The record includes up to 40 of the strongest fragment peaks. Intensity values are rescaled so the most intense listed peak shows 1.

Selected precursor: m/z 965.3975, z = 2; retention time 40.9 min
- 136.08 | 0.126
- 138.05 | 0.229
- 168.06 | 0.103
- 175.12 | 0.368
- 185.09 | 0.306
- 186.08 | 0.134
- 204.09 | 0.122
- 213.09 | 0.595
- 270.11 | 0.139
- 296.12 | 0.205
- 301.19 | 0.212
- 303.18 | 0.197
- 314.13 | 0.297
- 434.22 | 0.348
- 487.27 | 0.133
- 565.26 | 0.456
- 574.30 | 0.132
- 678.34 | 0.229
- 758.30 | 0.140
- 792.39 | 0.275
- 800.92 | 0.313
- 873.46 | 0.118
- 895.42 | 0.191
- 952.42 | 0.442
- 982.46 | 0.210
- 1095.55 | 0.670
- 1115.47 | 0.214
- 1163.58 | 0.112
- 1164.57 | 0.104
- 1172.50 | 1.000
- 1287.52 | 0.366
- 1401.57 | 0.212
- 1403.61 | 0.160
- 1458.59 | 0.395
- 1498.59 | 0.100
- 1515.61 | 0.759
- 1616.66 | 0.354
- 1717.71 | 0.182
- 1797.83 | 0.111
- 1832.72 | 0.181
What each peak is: 175.12 is y1; 303.18 is y2; 434.22 is y3; 565.26 is y4; 678.34 is y5; 792.39 is y6; 952.42 is y7; 1115.47 is y8; 1172.50 is y9; 1287.52 is y10; 1401.57 is y11; 1458.59 is y12; 1515.61 is y13; 1616.66 is y14; 1717.71 is y15; 1832.72 is y16; 213.09 is b2; 314.13 is b3; 758.30 is b8; 1498.59 is y13-NH3; 296.12 is b3-H2O; 185.09 is a2; 136.08 is imm(Y)
Best candidate: PDTTGGNDGYC[Carbamidomethyl]NLMMQR, 0.99
Modifications: carbamidomethylation on C11; Formula: C76H120N24O29S3; Calculated monoisotopic mass: 1928.7815 Da; Explained intensity: 71%; Cleavages seen: 16 of 16; Measured neutral mass: 1928.780 Da; Termini: one end was not made by the enzyme

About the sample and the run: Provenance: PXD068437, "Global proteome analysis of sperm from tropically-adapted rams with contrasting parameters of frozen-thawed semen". The sample under study is from Ovis aries. Recorded for this sample: strain: hair sheep. Digestion: trypsin. Spectra were acquired on Q Exactive Plus.